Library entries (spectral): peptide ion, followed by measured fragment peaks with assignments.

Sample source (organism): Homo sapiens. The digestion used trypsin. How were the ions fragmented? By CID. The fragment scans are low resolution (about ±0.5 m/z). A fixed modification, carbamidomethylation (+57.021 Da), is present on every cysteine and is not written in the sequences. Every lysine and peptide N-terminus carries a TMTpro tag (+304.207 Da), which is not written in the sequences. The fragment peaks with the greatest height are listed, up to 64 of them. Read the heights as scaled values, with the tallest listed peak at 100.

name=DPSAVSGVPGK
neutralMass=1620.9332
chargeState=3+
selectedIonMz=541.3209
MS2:
303.34=32 <y3 2+>
352.84=2
388.40=1
431.27=1
450.80=14 <b7-H2O 2+>
451.42=8 <y1>
459.88=13 <b7 2+>
495.46=5
496.63=1
500.42=1
508.57=11 <y2>
509.46=100 <b8 2+>
510.36=2
520.18=14
522.28=2
529.54=1
532.55=2
534.42=3
586.49=1
604.50=3 <b3>
605.49=57 <y3>
606.44=12 <y3 isotope>
630.42=1
692.64=1
724.76=2
918.63=2 <b7>
1017.73=11 <b8>
1018.75=3
Match probability: 99%

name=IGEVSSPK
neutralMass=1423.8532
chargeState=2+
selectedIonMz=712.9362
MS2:
305.30=4
390.37=13 <a1>
418.37=23 <b1>
419.34=3 <b1 isotope>
451.37=13 <y1>
475.24=3
548.47=48 <y2>
549.47=4 <y2 isotope>
560.87=3
580.51=4
604.48=17 <b3>
635.46=4 <y3>
651.45=3
661.81=5
662.53=3
666.96=12
668.26=16
674.06=5
676.81=3
679.63=3
680.75=5
681.58=5
686.19=3
690.67=4
691.92=11
692.71=10
693.45=4
696.48=3
697.24=100
698.02=9
699.15=3
700.78=3
703.61=20 <b4>
704.50=5
722.57=13 <y4>
772.77=4
790.53=9 <b5>
800.51=3
820.81=3
821.67=15 <y5>
842.94=3
847.55=5
859.58=10 <b6-H2O>
877.55=15 <b6>
882.33=4
896.57=3
898.72=3
992.89=4
1001.93=4
1007.74=30 <y7>
1008.68=5 <y7 isotope>
1120.86=4
1192.81=3
1195.88=6
1252.95=3
1263.96=17
1264.98=15
1266.02=3
1266.82=3
1267.91=10
1268.96=11
1269.89=13
1270.91=38
1272.07=4
Match probability: 99%

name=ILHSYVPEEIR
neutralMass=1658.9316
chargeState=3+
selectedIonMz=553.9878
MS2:
288.24=22 <y2>
289.32=4
321.13=5
322.26=4
334.97=26 <b3 2+>
364.23=5
369.54=12
378.42=28 <b4 2+>
417.30=4 <y3>
418.40=7 <b1>
422.47=4
433.81=4
437.03=4
446.00=9
450.79=22
451.44=35
452.22=4
459.82=18 <b5 2+>
460.51=18
478.98=48
486.68=5
487.87=22 <y8-H2O 2+>
495.55=20
500.59=11 <b6-H2O 2+>
503.68=5
508.73=4
509.67=78 <b6 2+>
510.53=6
516.15=5
521.61=4
531.51=26 <b2>
532.50=10 <b2 isotope>
534.05=7
538.45=9
539.57=4
542.44=11
543.35=4
545.31=10
546.23=4
548.37=100 <p-H2O 3+>
570.48=4
592.39=4
596.88=16
597.54=7
605.77=6
620.54=5
643.40=61 <y5>
644.40=21 <y5 isotope>
668.50=7 <b3>
678.23=20
687.18=18 <b9 2+>
688.04=7
742.50=14 <y6>
743.64=9
744.61=5
752.51=4
753.70=5
820.60=8
861.63=6
905.54=7 <y7>
906.51=5
992.67=13 <y8>
993.58=10 <y8 isotope>
1017.78=5 <b6>
Match probability: 99%